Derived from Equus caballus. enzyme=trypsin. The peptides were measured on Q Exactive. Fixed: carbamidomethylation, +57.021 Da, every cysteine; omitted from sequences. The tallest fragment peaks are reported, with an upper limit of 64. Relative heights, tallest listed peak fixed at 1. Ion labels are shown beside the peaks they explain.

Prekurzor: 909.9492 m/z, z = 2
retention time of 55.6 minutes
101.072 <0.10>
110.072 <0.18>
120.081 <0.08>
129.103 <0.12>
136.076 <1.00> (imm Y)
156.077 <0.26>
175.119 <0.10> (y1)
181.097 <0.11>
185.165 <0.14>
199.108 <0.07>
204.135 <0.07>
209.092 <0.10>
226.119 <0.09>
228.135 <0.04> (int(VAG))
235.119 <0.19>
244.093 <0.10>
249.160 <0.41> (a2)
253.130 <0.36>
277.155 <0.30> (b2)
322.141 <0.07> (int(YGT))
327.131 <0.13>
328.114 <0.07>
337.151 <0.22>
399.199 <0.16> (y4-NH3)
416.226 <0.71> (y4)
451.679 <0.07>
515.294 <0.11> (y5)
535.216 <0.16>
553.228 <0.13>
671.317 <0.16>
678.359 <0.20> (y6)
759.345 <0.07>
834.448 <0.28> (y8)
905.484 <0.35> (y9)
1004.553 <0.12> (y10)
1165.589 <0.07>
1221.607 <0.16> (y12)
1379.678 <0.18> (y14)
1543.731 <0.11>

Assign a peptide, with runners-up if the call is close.
YLYGTGCVAGVYVPGSR, probability 99%

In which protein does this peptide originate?
Plectin (PLEC, A0A9L0RSR0), residues 3915 to 3931.

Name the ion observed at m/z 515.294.
It is y5 at m/z 515.294: the last 5 residues (VPGSR), charge 1+.